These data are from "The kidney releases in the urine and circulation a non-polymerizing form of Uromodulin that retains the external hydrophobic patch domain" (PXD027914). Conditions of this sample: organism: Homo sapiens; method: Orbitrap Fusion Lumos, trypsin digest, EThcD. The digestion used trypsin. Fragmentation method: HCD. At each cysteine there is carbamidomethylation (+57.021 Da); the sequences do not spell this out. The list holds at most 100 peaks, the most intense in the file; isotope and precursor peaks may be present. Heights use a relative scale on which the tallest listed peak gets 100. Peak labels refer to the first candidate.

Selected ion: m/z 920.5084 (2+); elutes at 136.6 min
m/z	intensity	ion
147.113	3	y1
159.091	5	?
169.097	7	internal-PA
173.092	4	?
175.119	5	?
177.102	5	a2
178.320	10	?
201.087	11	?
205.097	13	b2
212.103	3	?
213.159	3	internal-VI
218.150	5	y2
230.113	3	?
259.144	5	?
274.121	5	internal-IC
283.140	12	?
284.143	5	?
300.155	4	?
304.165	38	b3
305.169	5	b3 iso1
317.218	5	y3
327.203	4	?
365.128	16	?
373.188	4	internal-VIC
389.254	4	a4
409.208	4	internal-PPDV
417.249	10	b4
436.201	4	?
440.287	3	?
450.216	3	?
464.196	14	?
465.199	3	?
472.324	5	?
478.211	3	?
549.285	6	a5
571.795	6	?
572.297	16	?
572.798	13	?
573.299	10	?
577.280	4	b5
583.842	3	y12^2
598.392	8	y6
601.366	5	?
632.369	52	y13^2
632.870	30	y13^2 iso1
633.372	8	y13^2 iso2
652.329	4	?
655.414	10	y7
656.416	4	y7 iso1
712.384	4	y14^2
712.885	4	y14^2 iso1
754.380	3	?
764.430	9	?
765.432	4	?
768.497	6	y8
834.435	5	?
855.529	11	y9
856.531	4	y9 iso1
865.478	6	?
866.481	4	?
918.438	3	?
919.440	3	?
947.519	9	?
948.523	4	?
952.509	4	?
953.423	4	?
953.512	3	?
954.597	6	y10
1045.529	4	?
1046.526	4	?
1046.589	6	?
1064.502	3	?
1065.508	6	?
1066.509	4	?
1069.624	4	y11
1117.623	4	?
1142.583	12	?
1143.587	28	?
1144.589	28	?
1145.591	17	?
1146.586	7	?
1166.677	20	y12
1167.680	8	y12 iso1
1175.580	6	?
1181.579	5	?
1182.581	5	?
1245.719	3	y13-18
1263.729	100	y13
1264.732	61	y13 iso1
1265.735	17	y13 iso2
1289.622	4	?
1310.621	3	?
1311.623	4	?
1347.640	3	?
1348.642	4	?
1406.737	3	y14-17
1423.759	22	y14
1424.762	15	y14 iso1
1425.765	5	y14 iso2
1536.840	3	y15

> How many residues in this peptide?
It has 18 residues.

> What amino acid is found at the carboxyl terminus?
Residue: lysine (K).

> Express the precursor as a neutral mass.
First m/z − 1.00728, then × 2: 1839.002 Da.

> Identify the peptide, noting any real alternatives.
GFVICPPDVSLGPAIVAK - secure

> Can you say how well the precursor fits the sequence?
The computed m/z is 920.5055; the error is therefore +3.2 ppm.